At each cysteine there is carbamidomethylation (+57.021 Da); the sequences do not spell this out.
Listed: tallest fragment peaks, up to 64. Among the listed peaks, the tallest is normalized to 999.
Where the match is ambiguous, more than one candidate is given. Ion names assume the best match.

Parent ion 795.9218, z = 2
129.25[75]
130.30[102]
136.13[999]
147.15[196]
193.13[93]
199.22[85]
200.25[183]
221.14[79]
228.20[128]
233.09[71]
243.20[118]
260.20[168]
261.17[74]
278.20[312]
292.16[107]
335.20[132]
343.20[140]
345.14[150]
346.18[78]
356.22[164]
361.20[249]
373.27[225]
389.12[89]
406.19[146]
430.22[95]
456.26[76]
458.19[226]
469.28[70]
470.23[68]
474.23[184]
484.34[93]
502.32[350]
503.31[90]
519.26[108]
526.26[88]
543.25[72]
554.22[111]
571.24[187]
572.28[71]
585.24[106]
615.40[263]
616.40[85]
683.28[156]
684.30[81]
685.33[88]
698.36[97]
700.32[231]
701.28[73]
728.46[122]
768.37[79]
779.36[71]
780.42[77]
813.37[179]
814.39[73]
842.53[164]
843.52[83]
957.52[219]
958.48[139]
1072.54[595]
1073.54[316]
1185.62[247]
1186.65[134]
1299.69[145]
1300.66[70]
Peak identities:
* 136.13 = immonium Y
* 147.15 = y1
* 243.20 = y2-NH3
* 260.20 = y2
* 292.16 = b3
* 356.22 = y3-NH3
* 373.27 = y3
* 389.12 = b4-NH3
* 406.19 = b4
* 484.34 = y4-H2O
* 502.32 = y4
* 503.31 = y4 iso1
* 519.26 = b5
* 615.40 = y5
* 616.40 = y5 iso1
* 728.46 = y6
* 842.53 = y7
* 843.52 = y7 iso1
* 957.52 = y8
* 958.48 = y8 iso1
* 1072.54 = y9
* 1073.54 = y9 iso1
* 1185.62 = y10
* 1186.65 = y10 iso1
* 1299.69 = y11
* 1300.66 = y11 iso1
Sequence: AGYNLDDNLLELIK
Certainty: confident
Alternative assignments: none found
Formula: C71H115N17O24 | Theoretical neutral mass: 1589.8301 Da | Precursor mass error: -0.7 ppm | Backbone bonds with an ion: 11 of 13 | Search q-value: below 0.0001 | Protein match: MscS Mechanosensitive ion channel (Tery_4761, Q10VK9) | Neutral mass: 1589.829 Da | Order not shown by the fragments: A1-Y3

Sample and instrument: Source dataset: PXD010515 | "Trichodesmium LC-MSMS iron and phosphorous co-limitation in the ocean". Source organism: Trichodesmium erythraeum IMS101. Sample conditions: strain: IMS101. The protein sample was treated with trypsin for digestion. Data acquired on Orbitrap Fusion. Expect fragment mass errors of up to 0.5 m/z.